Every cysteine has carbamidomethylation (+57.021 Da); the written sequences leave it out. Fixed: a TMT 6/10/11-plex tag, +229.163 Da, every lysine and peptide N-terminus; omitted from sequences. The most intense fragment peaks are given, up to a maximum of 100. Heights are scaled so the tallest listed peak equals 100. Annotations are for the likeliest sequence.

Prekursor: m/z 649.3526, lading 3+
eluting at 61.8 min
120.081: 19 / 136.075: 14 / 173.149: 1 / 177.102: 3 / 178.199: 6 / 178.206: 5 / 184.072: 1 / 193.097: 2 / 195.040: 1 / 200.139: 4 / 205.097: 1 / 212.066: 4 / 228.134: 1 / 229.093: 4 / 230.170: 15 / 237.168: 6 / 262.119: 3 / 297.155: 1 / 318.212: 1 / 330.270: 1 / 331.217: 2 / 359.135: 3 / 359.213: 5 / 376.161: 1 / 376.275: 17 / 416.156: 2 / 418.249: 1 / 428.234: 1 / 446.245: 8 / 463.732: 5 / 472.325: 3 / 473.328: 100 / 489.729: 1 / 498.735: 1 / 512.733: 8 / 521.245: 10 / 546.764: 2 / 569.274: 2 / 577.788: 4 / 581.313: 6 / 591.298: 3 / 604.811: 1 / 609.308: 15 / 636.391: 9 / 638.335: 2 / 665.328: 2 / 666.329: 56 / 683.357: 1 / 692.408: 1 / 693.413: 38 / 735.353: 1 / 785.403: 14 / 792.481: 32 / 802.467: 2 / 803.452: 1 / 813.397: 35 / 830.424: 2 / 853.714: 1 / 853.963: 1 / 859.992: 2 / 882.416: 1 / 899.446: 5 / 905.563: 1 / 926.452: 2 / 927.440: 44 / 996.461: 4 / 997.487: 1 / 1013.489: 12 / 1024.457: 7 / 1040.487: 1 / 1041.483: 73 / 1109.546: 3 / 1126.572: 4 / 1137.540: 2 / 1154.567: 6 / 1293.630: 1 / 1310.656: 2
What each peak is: 376.275 is y1 +K | 473.328 is y2 +P | 237.168 is y2++ | 636.391 is y3 +Y | 693.413 is y4 +G | 792.481 is y5 +V | 905.563 is y6 +I | 359.213 is b1 +E | 446.245 is b2 +S | 609.308 is b3 +Y | 666.329 is b4 +G | 813.397 is b5 +F | 927.440 is b6 +N | 1041.483 is b7 +N | 1154.567 is b8 +I | 1310.656 is b10 +VG | 428.234 is b2-H2O | 591.298 is b3-H2O | 1024.457 is b7-NH3 | 1137.540 is b8-NH3 | 1293.630 is b10-NH3 | 331.217 is a1 | 418.249 is a2 | 581.313 is a3 | 638.335 is a4 | 785.403 is a5 | 899.446 is a6 | 1013.489 is a7 | 1126.572 is a8 | 177.102 is int GF-CO | 200.139 is int NI-CO | 205.097 is int GF | 228.134 is int NI | 229.093 is int NN | 262.119 is int FN | 376.161 is int FNN | 120.081 is imm(F) | 136.075 is imm(Y) | 230.170 is whole tag
Putative peptide: ESYGFNNIVGYPK (0.99)
Modified residues: only the fixed ones | Chemical formula: C85[13C]8H138N18[15N]2O25 | Precursor error: +0.4 ppm | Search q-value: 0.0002 | Source protein: Dimethylglycine dehydrogenase, mitochondrial (Dmgdh, Q9DBT9) | Measured neutral mass: 1945.036 Da | Order not shown by the fragments: none

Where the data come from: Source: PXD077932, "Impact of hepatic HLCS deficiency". The specimen is from Mus musculus. Conditions of this sample: run type: fraction series; material: liver; genotype: Hlcs floxed; time: 24 h fasted; tmt mix: eGFP-injected control and iCre-injected Hlcs liver knockout; fraction: 7. Proteins were subjected to digestion with trypsin. Measured on Orbitrap Fusion Lumos (HCD).